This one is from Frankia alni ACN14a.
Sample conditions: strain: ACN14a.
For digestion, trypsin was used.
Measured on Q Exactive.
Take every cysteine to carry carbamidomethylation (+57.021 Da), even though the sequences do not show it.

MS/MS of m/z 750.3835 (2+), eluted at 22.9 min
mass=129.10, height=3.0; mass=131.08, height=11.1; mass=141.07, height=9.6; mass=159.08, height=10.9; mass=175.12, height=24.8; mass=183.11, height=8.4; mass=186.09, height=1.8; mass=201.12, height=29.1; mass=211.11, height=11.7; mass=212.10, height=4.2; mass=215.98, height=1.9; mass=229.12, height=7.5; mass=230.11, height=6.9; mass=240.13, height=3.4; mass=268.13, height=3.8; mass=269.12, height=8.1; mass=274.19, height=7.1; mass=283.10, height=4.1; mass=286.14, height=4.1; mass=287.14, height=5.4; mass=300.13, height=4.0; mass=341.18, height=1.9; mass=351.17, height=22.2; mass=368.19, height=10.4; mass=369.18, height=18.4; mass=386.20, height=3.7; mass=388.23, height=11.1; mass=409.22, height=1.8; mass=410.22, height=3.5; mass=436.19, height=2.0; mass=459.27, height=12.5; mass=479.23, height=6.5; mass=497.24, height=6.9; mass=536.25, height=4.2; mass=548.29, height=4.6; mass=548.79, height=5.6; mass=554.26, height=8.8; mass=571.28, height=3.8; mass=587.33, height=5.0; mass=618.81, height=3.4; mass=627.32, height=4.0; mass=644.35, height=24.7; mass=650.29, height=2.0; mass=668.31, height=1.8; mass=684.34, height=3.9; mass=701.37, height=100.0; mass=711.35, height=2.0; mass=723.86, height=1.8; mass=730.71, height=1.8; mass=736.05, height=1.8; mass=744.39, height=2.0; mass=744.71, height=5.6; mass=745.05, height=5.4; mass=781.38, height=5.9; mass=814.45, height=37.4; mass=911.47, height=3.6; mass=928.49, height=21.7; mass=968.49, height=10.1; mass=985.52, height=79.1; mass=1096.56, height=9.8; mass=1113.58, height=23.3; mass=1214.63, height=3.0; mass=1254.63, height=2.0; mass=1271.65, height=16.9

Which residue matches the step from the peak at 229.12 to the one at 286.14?
The spacing comes out at 57.02. That corresponds to glycine (G), residue mass 57.02.

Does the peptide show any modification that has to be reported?
Modifications to report: none.

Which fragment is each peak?
175.12 y1+
274.19 y2+
388.23 y3+
459.27 y4+
587.33 y5+
644.35 y6+
701.37 y7+
814.45 y8+
928.49 y9+
985.52 y10+
1113.58 y11+
1214.63 y12+
1271.65 y13+
229.12 b2+
286.14 b3+
627.32 y6-NH3+
684.34 y7-NH3+
911.47 y9-NH3+
968.49 y10-NH3+
1096.56 y11-NH3+
1254.63 y13-NH3+
211.11 b2-H2O+
268.13 b3-H2O+
369.18 b4-H2O+
497.24 b5-H2O+
554.26 b6-H2O+
781.38 b8-H2O+
201.12 a2+
131.08 internal GT-CO
141.07 internal GT-H2O
159.08 internal GT
186.09 internal QG
212.10 internal TQ-H2O
230.11 internal TQ
269.12 internal GTQ-H2O
287.14 internal GTQ
300.13 internal QGN
386.20 internal VGTQ

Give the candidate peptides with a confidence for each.
- EVGTQGNLGGQANVR (high)

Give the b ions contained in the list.
b2 and b3.

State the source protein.
Circadian input-output histidine kinase CikA (FRAAL6455, Q0RBV2), residues 391 to 405.

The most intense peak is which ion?
m/z 701.37 is y7+: the last 7 residues (GGQANVR), charge 1+.

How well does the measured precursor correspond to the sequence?
Using the theoretical m/z of 750.3817, one obtains an error of +2.4 ppm.